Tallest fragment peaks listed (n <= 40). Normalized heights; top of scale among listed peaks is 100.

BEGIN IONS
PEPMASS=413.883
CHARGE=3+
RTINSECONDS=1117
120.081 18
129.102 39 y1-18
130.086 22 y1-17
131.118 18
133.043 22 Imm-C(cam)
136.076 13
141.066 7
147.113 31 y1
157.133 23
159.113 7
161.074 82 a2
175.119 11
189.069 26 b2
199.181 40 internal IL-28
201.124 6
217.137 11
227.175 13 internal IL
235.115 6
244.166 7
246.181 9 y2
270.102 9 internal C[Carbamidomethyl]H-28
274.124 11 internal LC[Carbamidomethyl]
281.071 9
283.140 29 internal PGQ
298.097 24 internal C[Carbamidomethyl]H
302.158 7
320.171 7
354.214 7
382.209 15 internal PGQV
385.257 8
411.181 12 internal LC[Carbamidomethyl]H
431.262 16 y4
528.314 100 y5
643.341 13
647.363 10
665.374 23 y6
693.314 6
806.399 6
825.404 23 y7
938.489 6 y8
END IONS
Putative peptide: GMILC[Carbamidomethyl]HPGQVK, probability 0.99
Modified residues: carbamidomethylation on C5
Elemental formula: C53H90N16O14S2
Calculated monoisotopic mass: 1238.6264 Da
Share of listed intensity explained: 74%
Cleavages seen: 8 of 10

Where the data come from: The protease used was trypsin. MS2 spectra: HCD, acquired on Q Exactive HF.